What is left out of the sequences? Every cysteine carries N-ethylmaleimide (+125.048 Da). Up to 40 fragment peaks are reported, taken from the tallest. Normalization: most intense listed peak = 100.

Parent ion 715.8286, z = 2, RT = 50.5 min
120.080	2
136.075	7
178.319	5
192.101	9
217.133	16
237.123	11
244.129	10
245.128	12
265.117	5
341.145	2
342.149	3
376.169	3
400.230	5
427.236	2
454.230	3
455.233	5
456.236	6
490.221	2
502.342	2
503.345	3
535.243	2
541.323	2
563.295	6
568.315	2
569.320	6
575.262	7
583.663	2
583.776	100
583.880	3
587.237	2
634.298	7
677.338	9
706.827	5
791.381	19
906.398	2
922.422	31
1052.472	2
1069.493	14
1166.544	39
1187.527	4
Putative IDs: {"YTPFMNNYRPQ": "99%"}
Mass error: -1.6 ppm | Bonds covered: 9 of 10 | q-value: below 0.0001 | Neutral mass: 1429.643 Da | Cleavage: one end was not made by the enzyme
Marked peaks: {"y9^2+": 583.776, "y9": 1166.544, "y7": 922.422, "y6": 791.381, "int. PF-28": 217.133, "y8": 1069.493, "int. PF": 245.128, "a2": 237.123, "y2": 244.129, "y5": 677.338, "y9-17^2+": 575.262, "y10^2+": 634.298, "Imm-Y": 136.075, "y4": 563.295, "y3": 400.230, "b2": 265.117, "parent-18^2+": 706.827, "b9": 1187.527, "int. PFM": 376.169, "Imm-F": 120.080, "y8-17": 1052.472}

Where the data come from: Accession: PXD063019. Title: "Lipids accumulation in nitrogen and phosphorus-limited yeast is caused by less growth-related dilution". Organisms in this study: Yarrowia lipolytica and Rhodotorula toruloides. The sample: strain: IFO0880; material: cells; method: label-free data-dependent acquisition, Orbitrap Fusion Lumos. Enzymatic digestion was performed using trypsin. Fragment ions were generated by HCD.